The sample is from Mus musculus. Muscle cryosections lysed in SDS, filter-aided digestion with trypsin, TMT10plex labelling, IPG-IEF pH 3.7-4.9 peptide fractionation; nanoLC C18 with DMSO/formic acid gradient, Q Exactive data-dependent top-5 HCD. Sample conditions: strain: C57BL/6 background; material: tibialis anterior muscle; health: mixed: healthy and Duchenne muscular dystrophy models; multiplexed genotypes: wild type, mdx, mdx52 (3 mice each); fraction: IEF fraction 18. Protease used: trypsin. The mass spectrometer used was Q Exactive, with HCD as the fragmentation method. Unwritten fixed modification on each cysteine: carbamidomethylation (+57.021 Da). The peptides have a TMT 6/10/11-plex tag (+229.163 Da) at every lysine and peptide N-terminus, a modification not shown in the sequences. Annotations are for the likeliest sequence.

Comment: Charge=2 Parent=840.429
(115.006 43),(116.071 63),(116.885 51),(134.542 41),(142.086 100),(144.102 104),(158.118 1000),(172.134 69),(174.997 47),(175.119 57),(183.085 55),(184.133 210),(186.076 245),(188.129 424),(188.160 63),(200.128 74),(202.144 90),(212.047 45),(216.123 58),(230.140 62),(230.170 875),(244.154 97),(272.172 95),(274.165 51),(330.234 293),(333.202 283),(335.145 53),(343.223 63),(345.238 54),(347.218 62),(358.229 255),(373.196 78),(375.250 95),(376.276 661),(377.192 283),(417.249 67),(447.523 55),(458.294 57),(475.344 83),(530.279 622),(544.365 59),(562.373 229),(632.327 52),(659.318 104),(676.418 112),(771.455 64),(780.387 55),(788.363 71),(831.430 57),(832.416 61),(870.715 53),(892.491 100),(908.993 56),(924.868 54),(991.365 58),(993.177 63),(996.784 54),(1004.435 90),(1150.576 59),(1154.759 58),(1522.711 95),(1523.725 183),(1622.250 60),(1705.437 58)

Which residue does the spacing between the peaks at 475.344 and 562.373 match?
Gap 87.029: serine (S), residue mass 87.032.

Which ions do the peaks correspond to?
y1 +K at 376.276 | y2 +V at 475.344 | y3 +S at 562.373 | y4 +N at 676.418 | y6 +SE at 892.491 | y8 +EE at 1150.576 | b1 +Q at 358.229 | b3 +GD at 530.279 | b4 +E at 659.318 | b5 +E at 788.363 | b7 +SE at 1004.435 | y3-H2O at 544.365 | a1 at 330.234 | tag ion at 230.170

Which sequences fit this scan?
  QGDEESENSVK (0.99)

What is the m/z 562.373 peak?
m/z 562.373: y3, the last 3 residues (SVK), charge 1+.